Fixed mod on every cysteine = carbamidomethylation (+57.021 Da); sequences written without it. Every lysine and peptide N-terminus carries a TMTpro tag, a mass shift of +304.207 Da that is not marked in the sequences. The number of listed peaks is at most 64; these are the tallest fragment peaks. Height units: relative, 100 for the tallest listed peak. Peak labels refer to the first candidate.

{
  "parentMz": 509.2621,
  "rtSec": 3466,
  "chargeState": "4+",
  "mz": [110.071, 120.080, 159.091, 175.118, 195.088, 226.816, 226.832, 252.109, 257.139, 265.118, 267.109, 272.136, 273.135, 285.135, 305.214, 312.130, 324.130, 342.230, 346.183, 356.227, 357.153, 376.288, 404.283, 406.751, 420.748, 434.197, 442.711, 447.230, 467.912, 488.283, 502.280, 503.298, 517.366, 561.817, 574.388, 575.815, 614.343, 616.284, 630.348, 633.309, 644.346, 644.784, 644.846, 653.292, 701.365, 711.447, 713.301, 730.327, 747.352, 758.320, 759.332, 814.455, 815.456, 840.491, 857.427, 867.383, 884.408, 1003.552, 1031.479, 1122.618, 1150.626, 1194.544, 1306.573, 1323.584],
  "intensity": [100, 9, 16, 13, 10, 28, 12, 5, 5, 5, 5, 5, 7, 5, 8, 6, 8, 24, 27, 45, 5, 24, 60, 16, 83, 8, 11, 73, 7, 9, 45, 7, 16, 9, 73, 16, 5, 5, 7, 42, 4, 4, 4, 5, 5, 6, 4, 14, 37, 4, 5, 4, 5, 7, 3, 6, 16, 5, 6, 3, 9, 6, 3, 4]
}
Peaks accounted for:
175.118  y1 +R
346.183  y3 +GN
447.230  y4 +T
633.309  y5 +W
747.352  y6 +N
884.408  y7 +H
442.711  y7++
1031.479  y8 +F
1194.544  y9 +Y
1323.584  y10 +E
759.332  y12++ +GH
404.283  b1 +V
517.366  b2 +I
574.388  b3 +G
711.447  b4 +H
356.227  b4++
840.491  b5 +E
420.748  b5++
1003.552  b6 +Y
502.280  b6++
1150.626  b7 +F
575.815  b7++
644.346  b8++ +H
701.365  b9++ +N
467.912  b9+++
272.136  y2-NH3
616.284  y5-NH3
730.327  y6-NH3
867.383  y7-NH3
434.197  y7-NH3++
653.292  y10-H2O++
376.288  a1
1122.618  a7
195.088  internal-GH
252.109  internal-HN
257.139  internal-FH-CO
267.109  internal-HE
285.135  internal-FH
324.130  internal-GHE
110.071  Imm-H
120.080  Imm-F
159.091  Imm-W
305.214  cleaved tag
644.846  b8++ isotope
Ranked matches:
1. VIGHEYFHNWTGNR (99%)
Mods: only the fixed ones
Chemical formula: C87[13C]7H133N25[15N]2O24
Calculated mass: 2033.0192 Da
Error: +0.0 ppm
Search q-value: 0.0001

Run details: Digestion protease: trypsin. Instrument | Orbitrap Fusion Lumos.